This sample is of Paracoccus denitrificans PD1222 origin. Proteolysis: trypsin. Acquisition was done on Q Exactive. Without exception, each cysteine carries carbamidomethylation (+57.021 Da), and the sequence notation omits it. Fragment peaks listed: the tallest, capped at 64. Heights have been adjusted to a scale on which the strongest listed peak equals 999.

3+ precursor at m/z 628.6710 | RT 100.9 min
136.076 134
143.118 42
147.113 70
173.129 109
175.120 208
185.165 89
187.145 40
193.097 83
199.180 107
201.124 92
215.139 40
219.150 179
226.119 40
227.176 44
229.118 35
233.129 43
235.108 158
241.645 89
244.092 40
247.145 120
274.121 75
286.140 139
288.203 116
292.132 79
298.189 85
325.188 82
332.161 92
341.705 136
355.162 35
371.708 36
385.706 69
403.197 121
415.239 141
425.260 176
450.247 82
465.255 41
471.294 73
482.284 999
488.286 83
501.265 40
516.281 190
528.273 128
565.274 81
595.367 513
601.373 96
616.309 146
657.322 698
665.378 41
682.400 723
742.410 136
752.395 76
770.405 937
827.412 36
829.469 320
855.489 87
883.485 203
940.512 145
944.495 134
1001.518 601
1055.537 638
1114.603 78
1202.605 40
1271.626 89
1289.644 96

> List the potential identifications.
ERLEELLGDFSIGHLR (secure)

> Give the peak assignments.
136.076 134 unknown
143.118 42 unknown
147.113 70 unknown
173.129 109 int(SI-CO)
175.120 208 y1
185.165 89 unknown
187.145 40 unknown
193.097 83 unknown
199.180 107 int(LL-CO)
201.124 92 int(SI)
215.139 40 unknown
219.150 179 unknown
226.119 40 unknown
227.176 44 int(LL)
229.118 35 unknown
233.129 43 unknown
235.108 158 int(FS)
241.645 89 y4 2+
244.092 40 unknown
247.145 120 unknown
274.121 75 unknown
286.140 139 int(LGD)
288.203 116 y2
292.132 79 unknown
298.189 85 y5 2+
325.188 82 unknown
332.161 92 unknown
341.705 136 y6 2+
355.162 35 unknown
371.708 36 unknown
385.706 69 b6 2+
403.197 121 unknown
415.239 141 y7 2+
425.260 176 y3
450.247 82 unknown
465.255 41 y4-NH3
471.294 73 unknown
482.284 999 y4
488.286 83 unknown
501.265 40 y9 2+
516.281 190 unknown
528.273 128 b4
565.274 81 unknown
595.367 513 y5
601.373 96 unknown
616.309 146 unknown
657.322 698 b5
665.378 41 y6-NH3
682.400 723 y6
742.410 136 a6
752.395 76 b6-H2O
770.405 937 b6
827.412 36 unknown
829.469 320 y7
855.489 87 a7
883.485 203 b7
940.512 145 b8
944.495 134 y8
1001.518 601 y9
1055.537 638 b9
1114.603 78 y10
1202.605 40 b10
1271.626 89 b11-H2O
1289.644 96 b11

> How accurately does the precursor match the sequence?
The calculated m/z is 628.6706, so the error is +0.6 ppm.

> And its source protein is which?
Lipopolysaccharide export system ATP-binding protein LptB (Pden_2605, A1B598), residues 118 to 133.

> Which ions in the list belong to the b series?
b4, b5, b6, b7, b8, b9, b10 and b11.

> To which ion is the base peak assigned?
m/z 482.284 is due to y4, that is, the last 4 residues (GHLR), charge 1+.